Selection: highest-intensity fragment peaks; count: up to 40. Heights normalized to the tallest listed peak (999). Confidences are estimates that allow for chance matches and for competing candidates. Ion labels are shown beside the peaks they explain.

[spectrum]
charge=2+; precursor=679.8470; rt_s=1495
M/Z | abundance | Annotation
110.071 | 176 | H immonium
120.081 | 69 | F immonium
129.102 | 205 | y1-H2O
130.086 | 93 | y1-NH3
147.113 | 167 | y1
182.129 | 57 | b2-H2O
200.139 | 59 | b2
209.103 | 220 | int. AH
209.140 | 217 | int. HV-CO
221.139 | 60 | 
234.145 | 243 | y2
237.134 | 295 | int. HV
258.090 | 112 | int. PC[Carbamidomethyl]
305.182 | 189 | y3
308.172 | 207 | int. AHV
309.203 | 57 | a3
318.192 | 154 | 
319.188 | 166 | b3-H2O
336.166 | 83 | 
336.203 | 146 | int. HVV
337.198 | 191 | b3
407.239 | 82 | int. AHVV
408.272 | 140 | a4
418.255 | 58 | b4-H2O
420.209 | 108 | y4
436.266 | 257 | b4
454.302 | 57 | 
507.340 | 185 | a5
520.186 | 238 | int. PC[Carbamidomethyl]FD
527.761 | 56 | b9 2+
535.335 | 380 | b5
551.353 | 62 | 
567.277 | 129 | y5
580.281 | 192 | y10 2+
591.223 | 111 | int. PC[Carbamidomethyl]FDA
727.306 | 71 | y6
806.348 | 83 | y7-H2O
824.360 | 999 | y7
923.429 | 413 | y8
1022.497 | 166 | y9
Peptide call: KAHVVPC[Carbamidomethyl]FDASK
Confidence: 0.99
Molecular formula: C60H95N17O17S
Calculated monoisotopic mass: 1357.6813 Da
Cleavages seen: 10 of 11
Organism: Homo sapiens
Precursor neutral mass: 1357.679 Da

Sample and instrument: Source organism: Homo sapiens. The sample: clinical group: histologically normal; time: adult; material: urinary bladder; extract: basic reversed-phase peptide fractionation; method: basic reversed-phase fractionation, LTQ Orbitrap Elite; fraction: 07. Fragmentation | HCD.